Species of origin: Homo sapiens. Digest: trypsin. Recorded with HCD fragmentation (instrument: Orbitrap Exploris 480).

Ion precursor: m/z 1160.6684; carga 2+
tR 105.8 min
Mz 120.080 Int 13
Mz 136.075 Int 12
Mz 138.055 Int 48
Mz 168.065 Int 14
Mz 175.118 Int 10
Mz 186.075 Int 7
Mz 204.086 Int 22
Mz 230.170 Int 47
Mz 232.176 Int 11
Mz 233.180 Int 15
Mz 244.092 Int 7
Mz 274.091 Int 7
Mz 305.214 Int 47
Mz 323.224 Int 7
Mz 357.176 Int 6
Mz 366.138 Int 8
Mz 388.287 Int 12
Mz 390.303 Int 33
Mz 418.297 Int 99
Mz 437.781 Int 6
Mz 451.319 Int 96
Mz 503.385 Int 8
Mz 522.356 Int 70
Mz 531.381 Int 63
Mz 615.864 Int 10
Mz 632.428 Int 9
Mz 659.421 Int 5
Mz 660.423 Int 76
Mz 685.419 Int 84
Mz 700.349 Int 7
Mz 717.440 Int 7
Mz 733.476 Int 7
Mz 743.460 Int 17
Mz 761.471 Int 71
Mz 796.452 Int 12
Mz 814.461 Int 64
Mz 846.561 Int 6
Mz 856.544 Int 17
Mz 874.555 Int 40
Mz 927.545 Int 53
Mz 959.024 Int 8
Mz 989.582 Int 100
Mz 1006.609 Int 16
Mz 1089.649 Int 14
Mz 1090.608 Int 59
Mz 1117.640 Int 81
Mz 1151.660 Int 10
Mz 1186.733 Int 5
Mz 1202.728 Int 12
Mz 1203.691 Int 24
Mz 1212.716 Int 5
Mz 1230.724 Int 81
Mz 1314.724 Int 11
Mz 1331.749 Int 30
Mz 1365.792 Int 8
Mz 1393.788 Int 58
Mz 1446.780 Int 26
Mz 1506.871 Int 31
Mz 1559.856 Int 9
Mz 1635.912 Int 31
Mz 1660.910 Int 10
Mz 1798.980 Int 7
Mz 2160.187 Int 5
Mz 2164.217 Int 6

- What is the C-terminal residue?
  It is lysine (K).

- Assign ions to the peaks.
  Imm-Y = 136.08 | internal-DQ = 244.09 | whole tag = 305.21 | internal-IDQ = 357.18 | a1 = 390.30 | b1 = 418.30 | y1 = 451.32 | a2 = 503.39 | y2 = 522.36 | b2 = 531.38 | a3 = 632.43 | b3 = 660.42 | y3 = 685.42 | a4 = 733.48 | b4-H2O = 743.46 | b4 = 761.47 | y4-H2O = 796.45 | y4 = 814.46 | a5 = 846.56 | b5-H2O = 856.54 | b5 = 874.56 | y5 = 927.55 | b6 = 989.58 | a7 = 1089.65 | y6 = 1090.61 | b7 = 1117.64 | p-H2O++ = 1151.66 | a8 = 1202.73 | y7 = 1203.69 | b8-H2O = 1212.72 | b8 = 1230.72 | y8-NH3 = 1314.72 | y8 = 1331.75 | a9 = 1365.79 | b9 = 1393.79 | y9 = 1446.78 | b10 = 1506.87 | y10 = 1559.86 | b11 = 1635.91 | y11 = 1660.91 | b12 = 1798.98

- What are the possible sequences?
  [TMTpro]-LLETIDQLYLEYAK[TMTpro] - 0.99

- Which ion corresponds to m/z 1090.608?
  Peak at m/z 1090.608, assigned y6: the last 6 residues (YLEYAK), charge 1+.

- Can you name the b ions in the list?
  b1, b2, b3, b4, b5, b6, b7, b8, b9, b10, b11 and b12.

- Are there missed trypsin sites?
  Missed sites: 0.

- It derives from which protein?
  Alpha-actinin-1 (ACTN1, P12814), residues 503 to 516.